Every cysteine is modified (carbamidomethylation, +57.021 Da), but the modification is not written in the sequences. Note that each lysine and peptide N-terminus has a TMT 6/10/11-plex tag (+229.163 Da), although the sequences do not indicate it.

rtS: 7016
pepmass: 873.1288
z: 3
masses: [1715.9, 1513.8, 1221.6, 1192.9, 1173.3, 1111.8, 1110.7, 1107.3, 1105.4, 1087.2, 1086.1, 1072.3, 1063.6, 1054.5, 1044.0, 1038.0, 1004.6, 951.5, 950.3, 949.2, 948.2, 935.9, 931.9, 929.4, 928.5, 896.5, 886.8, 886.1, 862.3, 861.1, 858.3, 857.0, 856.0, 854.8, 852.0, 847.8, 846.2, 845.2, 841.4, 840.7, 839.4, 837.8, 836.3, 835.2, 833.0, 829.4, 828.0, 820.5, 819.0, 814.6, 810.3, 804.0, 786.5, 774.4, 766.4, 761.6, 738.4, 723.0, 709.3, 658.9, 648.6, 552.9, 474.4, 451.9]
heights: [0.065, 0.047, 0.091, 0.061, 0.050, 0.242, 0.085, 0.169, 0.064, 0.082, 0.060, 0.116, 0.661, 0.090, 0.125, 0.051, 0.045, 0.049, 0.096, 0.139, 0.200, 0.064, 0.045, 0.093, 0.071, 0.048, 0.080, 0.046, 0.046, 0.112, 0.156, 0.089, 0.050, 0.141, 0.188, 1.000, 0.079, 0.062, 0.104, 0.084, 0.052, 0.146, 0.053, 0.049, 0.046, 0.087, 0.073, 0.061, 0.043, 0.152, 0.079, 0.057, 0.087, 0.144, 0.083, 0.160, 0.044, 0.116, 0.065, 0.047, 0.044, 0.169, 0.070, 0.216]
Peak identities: y7 (761.6), y16 (1715.9), b4++ (451.9), b6++ +SD (552.9), b8++ +VL (658.9), b9++ +Q (723.0), b10++ +S (766.4), b13++ +PLD (929.4), b16++ +SAA (1044.0), b18+++ +RD (786.5), y16++ or y8-H2O (858.3)
Likeliest peptide: EAKN[Deamidated]SDVLQSPLDSAARDEL (prob. 0.65)

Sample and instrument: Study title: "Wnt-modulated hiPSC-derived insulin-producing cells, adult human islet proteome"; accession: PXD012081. Organism of origin: Homo sapiens. Experimental condition: run type: fraction series; material: hiPSC-derived pancreatic endocrine cells and adult pancreatic islets (mixed in TMT pool); extract: basic pH reversed-phase peptide fraction. The proteins were cleaved with trypsin. Fragmentation was carried out by CID, with Orbitrap Fusion as the instrument. Low-resolution MS/MS; allow 0.5 m/z on fragment masses.